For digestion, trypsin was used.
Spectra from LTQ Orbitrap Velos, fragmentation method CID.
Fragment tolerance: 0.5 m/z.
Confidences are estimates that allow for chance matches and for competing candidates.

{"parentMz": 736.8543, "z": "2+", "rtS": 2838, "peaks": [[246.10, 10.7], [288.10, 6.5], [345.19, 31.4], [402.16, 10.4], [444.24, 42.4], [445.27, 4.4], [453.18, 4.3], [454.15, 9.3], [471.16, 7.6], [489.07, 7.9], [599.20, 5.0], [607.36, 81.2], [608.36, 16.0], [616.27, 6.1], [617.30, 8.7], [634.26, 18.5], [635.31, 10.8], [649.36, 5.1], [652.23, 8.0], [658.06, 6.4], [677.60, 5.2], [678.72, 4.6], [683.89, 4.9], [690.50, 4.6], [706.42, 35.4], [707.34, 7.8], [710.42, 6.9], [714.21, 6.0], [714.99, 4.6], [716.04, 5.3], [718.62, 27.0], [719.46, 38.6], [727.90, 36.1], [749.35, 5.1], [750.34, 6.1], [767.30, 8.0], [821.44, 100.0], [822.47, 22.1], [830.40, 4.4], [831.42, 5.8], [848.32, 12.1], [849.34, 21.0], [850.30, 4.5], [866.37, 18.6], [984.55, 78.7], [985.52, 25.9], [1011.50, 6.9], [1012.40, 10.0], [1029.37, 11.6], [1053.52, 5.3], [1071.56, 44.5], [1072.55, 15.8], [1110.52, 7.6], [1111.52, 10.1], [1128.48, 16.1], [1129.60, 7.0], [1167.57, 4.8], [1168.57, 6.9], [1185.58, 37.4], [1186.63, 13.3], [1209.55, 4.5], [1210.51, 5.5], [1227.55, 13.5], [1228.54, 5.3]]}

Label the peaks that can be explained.
246.10 is y(2) | 288.10 is b(3) | 345.19 is y(3) | 402.16 is b(4) | 444.24 is y(4) | 445.27 is y(4) M+1 | 471.16 is b(5)-H2O | 489.07 is b(5) | 607.36 is y(5) | 608.36 is y(5) M+1 | 634.26 is b(6)-H2O | 652.23 is b(6) | 658.06 is y(11)²⁺ | 706.42 is y(6) | 707.34 is y(6) M+1 | 727.90 is p-H2O²⁺ | 749.35 is b(7)-H2O | 750.34 is b(7)-NH3 | 767.30 is b(7) | 821.44 is y(7) | 822.47 is y(7) M+1 | 848.32 is b(8)-H2O | 849.34 is b(8)-NH3 | 850.30 is b(8)-NH3 M+1 | 866.37 is b(8) | 984.55 is y(8) | 985.52 is y(8) M+1 | 1011.50 is b(9)-H2O | 1012.40 is b(9)-NH3 | 1029.37 is b(9) | 1053.52 is y(9)-H2O | 1071.56 is y(9) | 1072.55 is y(9) M+1 | 1110.52 is b(10)-H2O | 1111.52 is b(10)-NH3 | 1128.48 is b(10) | 1129.60 is b(10) M+1 | 1167.57 is y(10)-H2O | 1168.57 is y(10)-NH3 | 1185.58 is y(10) | 1186.63 is y(10) M+1 | 1209.55 is b(11)-H2O | 1210.51 is b(11)-NH3 | 1227.55 is b(11) | 1228.54 is b(11) M+1

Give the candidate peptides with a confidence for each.
TGENSYDVYVVAR
Reliability: 99%
Other contenders: -

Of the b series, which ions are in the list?
b3, b4, b5, b6, b7, b8, b9, b10 and b11.

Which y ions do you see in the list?
y2, y3, y4, y5, y6, y7, y8, y9, y10 and y11.

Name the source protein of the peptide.
Cytochrome c oxidase subunit II (JK351_10205, A0A8T5CBH5), residues 63 to 75 (other genes whose proteins hold it: 1).

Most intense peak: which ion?
m/z 821.44 represents y(7), namely the last 7 residues (DVYVVAR), charge 1+.